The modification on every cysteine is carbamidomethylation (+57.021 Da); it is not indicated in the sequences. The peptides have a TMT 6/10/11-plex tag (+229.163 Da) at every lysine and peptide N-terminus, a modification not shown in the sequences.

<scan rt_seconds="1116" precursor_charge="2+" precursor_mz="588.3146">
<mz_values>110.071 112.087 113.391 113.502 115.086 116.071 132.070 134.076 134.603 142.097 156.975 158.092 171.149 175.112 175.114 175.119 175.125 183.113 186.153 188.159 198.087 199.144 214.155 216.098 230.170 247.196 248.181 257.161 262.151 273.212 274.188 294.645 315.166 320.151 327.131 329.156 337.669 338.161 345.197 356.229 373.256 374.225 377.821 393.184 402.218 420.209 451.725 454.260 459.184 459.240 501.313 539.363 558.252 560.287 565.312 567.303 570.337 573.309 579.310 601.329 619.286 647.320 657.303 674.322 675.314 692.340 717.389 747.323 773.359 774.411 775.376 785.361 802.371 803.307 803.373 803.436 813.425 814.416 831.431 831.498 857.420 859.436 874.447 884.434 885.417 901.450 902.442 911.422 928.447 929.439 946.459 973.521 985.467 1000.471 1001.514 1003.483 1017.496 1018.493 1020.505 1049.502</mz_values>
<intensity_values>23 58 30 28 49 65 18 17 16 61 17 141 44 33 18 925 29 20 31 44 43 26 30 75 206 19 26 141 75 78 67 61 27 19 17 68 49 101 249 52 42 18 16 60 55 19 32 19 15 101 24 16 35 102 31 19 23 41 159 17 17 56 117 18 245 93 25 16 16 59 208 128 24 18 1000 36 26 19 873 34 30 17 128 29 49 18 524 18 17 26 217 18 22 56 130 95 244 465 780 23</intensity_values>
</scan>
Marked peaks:
imm(R-17) 112.087
y(1)-17 158.092
int VV-28 171.149
y(1) 175.119
int SQ-18 198.087
int VV 199.144
int SQ 216.098
cleaved tag 230.170
y(2)-17 257.161
y(2) 274.188
int SQV 315.166
b(1) 345.197
y(3)-17 356.229
y(3) 373.256
a(2) 374.225
b(2) 402.218
b(3) 459.240
y(4) 501.313
y(5)-18 570.337
precursor-18^2 579.310
a(5) 647.320
b(5)-18 657.303
b(5) 675.314
y(6) 717.389
y(7) 774.411
a(6) 775.376
b(6)-18 785.361
b(6) 803.373
y(8)-18 813.425
y(8) 831.431
a(7) 874.447
b(7)-18 884.434
b(7)-17 885.417
b(7) 902.442
b(8) 1001.514
Leading candidate: DGGESQVVR
Confidence: confident
PTMs: only the fixed ones
Molecular formula: C45[13C]4H83N14[15N]O18
Calculated mass: 1174.6145 Da
Precursor error: +0.1 ppm
Cleavages seen: 7 of 8
Protein match: Low-density lipoprotein receptor-related protein 2 (Lrp2, A2ARV4)
Precursor neutral mass: 1174.615 Da
Order not shown by the fragments: E4-S5

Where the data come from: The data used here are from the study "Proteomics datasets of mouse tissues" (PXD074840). The sample was prepared from Mus musculus. The protease here was trypsin. Instrument: Orbitrap Exploris 240; fragmentation: HCD.